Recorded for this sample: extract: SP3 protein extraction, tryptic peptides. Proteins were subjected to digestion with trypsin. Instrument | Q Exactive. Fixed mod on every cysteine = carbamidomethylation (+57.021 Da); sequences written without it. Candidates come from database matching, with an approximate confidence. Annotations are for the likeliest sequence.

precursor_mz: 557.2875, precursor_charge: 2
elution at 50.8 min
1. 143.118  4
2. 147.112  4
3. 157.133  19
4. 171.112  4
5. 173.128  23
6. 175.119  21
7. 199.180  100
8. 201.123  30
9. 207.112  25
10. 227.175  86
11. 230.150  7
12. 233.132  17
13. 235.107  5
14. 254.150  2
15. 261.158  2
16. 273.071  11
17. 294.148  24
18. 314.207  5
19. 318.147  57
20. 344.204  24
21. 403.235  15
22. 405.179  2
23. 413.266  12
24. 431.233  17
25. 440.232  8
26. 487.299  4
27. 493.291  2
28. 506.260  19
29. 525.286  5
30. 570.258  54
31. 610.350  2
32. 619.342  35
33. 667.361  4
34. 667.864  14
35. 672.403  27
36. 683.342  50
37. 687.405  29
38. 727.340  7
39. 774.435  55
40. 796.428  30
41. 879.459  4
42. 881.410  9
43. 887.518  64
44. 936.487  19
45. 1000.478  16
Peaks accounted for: 147.112 [y1 +K]; 294.148 [y2 +M(+15.99)]; 570.258 [y4 +FE]; 683.342 [y5 +L]; 796.428 [y6 +I]; 1000.478 [y8 +GM(+15.99)]; 171.112 [b2 +LG]; 318.147 [b3 +M(+15.99)]; 431.233 [b4 +I]; 230.150 [y2-CH4SO]; 405.179 [y3-H2O]; 506.260 [y4-CH4SO]; 619.342 [y5-CH4SO]; 879.459 [y7-CH4SO]; 936.487 [y8-CH4SO]; 254.150 [b3-CH4SO]; 143.118 [a2]; 403.235 [a4]; 525.286 [p-CH4SO²⁺]
Putative peptide: LGM(+15.99)ILFEM(+15.99)K
Reliability: firm, 99%
Also possible: none in contention
Molecular formula: C50H84N10O14S2; Calculated monoisotopic mass: 1112.5610 Da; Cleavages seen: 7 of 8; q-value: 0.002; Observed mass: 1112.560 Da